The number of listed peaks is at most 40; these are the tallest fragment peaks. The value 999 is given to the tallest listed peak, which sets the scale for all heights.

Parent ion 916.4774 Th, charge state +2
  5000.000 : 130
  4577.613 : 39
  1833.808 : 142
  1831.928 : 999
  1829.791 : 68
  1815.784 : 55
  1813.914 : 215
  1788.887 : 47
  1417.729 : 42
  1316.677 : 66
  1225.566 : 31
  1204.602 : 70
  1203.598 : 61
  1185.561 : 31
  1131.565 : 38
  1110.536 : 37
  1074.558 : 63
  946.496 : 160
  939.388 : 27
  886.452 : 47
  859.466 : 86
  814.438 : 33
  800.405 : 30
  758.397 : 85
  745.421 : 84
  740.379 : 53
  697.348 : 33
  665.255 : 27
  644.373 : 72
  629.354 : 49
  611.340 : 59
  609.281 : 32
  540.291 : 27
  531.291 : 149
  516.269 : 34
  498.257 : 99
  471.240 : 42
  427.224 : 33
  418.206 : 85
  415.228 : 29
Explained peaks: y(3) = 418.21 | b(5)-H2O = 498.26 | b(5) = 516.27 | y(4) = 531.29 | b(6)-H2O = 611.34 | b(6) = 629.35 | y(5) = 644.37 | b(7)-H2O = 740.38 | y(6) = 745.42 | b(7) = 758.40 | y(14)-H2O++ = 800.41 | y(7) = 859.47 | b(8) = 886.45 | y(8) = 946.50 | y(9) = 1074.56 | y(10) = 1203.60 | y(10) isotope = 1204.60 | y(11) = 1316.68 | y(12) = 1417.73
Match: LTEATLEQSNTLLNER - 0.99
PTMs: none
Monoisotopic mass: 1830.9323 Da
Mass error: +4.3 ppm
Matched intensity: 40%
Bond coverage: 10 of 15
Observed mass: 1830.940 Da

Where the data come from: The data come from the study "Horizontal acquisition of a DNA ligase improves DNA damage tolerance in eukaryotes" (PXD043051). Taxonomy: Adineta vaga. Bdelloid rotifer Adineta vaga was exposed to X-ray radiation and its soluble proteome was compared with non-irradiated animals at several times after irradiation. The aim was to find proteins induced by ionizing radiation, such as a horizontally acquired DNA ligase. Experimental condition: material: whole animal soluble protein extract. The peptides come from proteins digested with trypsin. The mass spectrometer was timsTOF Pro.